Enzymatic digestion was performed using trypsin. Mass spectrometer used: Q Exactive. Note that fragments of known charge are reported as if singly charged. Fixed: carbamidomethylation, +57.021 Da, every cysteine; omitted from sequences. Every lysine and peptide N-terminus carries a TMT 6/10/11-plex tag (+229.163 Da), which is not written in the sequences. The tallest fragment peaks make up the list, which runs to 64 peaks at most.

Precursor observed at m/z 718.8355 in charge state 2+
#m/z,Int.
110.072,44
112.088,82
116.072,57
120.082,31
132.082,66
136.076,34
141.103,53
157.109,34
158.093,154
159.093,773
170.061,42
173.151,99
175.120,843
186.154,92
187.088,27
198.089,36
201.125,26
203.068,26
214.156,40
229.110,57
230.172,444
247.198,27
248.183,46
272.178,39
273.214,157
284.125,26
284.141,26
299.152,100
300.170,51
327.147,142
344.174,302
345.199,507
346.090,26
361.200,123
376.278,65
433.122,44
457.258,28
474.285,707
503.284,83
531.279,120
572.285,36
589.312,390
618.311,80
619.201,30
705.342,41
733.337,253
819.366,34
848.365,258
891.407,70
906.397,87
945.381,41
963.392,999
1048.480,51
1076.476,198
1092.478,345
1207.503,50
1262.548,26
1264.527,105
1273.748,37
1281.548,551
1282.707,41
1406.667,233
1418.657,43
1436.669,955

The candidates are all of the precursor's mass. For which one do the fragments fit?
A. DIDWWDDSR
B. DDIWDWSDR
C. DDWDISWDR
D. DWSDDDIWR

It is D, DWSDDDIWR. Matching the b and y ions to the spectrum gives 4 for A, 4 for B, 4 for C and 15 for D.

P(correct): 0.99
Ion assignments: 112.088 (R-NH3 immonium), 157.109 (y1-H2O), 158.093 (y1-NH3), 159.093 (W immonium), 175.120 (y1), 203.068 (internal SD), 230.172 (intact tag), 272.178 (internal IW-CO), 300.170 (internal IW), 344.174 (y2-NH3), 345.199 (b1), 346.090 (internal DDD), 361.200 (y2), 433.122 (internal SDDD), 457.258 (y3-NH3), 474.285 (y3), 503.284 (a2), 531.279 (b2), 572.285 (y4-NH3), 589.312 (y4), 618.311 (b3), 705.342 (a4), 733.337 (b4), 819.366 (y6), 848.365 (b5), 906.397 (y7), 945.381 (b6-H2O), 963.392 (b6), 1048.480 (a7), 1076.476 (b7), 1092.478 (y8), 1262.548 (b8), 1436.669 (prec)